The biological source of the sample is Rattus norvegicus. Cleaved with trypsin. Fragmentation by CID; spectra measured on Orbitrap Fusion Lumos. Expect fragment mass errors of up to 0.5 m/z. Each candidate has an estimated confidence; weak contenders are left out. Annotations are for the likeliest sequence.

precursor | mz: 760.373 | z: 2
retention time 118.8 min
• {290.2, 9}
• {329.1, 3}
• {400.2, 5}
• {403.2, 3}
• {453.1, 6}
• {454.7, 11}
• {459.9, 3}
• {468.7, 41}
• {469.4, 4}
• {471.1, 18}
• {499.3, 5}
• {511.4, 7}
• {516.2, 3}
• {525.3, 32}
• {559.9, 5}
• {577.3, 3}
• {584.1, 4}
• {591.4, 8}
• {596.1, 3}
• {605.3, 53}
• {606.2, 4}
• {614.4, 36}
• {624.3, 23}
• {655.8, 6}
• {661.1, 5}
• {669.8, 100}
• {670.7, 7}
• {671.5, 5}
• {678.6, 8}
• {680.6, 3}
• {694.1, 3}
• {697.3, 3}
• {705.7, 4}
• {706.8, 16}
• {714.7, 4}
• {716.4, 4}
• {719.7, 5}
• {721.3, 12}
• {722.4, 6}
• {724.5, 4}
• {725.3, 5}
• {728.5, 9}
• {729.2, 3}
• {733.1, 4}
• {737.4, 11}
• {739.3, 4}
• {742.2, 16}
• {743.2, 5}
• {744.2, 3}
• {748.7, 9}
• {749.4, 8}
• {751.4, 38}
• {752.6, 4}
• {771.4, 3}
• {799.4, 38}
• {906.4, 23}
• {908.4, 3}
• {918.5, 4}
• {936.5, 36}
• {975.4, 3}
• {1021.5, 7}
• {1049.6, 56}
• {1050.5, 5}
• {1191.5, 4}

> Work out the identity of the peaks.
471.1: y3 +C[Carbamidomethyl]EY
584.1: y4 +I
721.3: y5 +H
906.4: y7 +GQ
329.1: b1 +[TMT6plex]-V
400.2: b2 +A
499.3: b3 +V
614.4: b4 +D
799.4: b6 +GQ
936.5: b7 +H
468.7: b7^2
1049.6: b8 +I
525.3: b8^2
605.3: b9^2 +C[Carbamidomethyl]
669.8: b10^2 +E
453.1: y3-18
918.5: b7-18
771.4: a6
751.4: precursor-18^2
722.4: y5 13C
1050.5: b8 13C

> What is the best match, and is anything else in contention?
[TMT6plex]-VAVDGQHIC[Carbamidomethyl]EY
Match confidence: secure

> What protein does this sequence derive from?
Galectin-5 (Lgals5, P47967), residues 109 to 119; number of other genes with the same peptide: 1.